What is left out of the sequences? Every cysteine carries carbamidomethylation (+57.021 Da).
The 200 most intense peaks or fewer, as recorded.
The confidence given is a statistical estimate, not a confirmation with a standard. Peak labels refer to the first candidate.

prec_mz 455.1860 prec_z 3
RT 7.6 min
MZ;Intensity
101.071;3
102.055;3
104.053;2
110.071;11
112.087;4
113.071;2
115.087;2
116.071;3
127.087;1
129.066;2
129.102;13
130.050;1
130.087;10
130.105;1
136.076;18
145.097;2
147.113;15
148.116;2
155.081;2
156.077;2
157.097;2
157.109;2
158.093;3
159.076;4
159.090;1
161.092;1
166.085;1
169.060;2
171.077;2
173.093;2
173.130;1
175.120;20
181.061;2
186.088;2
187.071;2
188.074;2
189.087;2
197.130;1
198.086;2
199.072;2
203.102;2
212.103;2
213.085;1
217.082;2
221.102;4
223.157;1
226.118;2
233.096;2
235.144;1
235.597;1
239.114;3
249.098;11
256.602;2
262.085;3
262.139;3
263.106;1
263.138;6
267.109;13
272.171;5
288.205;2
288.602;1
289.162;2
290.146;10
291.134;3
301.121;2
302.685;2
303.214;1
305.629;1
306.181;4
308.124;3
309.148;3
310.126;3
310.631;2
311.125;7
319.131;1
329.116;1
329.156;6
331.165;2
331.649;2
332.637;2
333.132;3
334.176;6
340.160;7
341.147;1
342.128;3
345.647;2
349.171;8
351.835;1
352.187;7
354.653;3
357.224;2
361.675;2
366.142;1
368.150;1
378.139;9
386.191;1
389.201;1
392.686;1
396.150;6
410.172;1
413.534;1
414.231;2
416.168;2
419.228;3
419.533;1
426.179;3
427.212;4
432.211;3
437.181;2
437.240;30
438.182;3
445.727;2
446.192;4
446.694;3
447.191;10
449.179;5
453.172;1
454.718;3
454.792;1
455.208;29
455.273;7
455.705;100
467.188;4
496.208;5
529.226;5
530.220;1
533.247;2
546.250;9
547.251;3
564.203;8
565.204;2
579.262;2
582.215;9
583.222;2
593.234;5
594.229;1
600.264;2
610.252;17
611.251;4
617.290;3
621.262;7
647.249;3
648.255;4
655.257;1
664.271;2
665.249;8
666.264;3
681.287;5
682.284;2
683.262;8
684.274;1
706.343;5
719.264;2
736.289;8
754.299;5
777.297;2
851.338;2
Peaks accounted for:
147.113  y1 +K
262.139  y2 +D
349.171  y3 +S
496.208  y4 +M(ox)
610.252  y5 +N
305.629  y5++
681.287  y6 +A
341.147  y6++
449.179  y8++ +DT
267.109  b2 +EH
396.150  b3 +E
467.188  b4 +A
582.215  b5 +D
683.262  b6 +T
754.299  b7 +A
129.102  y1-H2O
130.087  y1-NH3
331.165  y3-H2O
166.085  y3-H2O++
432.211  y4-CH4SO
546.250  y5-CH4SO
617.290  y6-CH4SO
309.148  y6-CH4SO++
332.637  y6-NH3++
249.098  b2-H2O
378.139  b3-H2O
564.203  b5-H2O
665.249  b6-H2O
333.132  b6-H2O++
736.289  b7-H2O
102.055  a1
239.114  a2
453.172  internal HEAD
104.053  imm. M
110.071  imm. H
130.105  y1-H2O isotope
148.116  y1 isotope
547.251  y5-CH4SO isotope
565.204  b5-H2O isotope
583.222  b5 isotope
611.251  y5 isotope
Sequence: EHEADTANM(ox)SDK
Estimated probability: 99%
Close rivals: none
Modified residues: oxidation on M9; Monoisotopic mass: 1362.5358 Da; Mass error: +0.3 ppm; Cleavages seen: 10 of 11; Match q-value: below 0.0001; Precursor neutral mass: 1362.536 Da

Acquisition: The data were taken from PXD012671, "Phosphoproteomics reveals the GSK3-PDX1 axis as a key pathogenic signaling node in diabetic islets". Species in the dataset: Homo sapiens and Mus musculus. Conditions of this sample: material: pancreatic islets. Proteins were proteolysed with trypsin. Tandem mass spectra were obtained on Q Exactive by means of HCD fragmentation.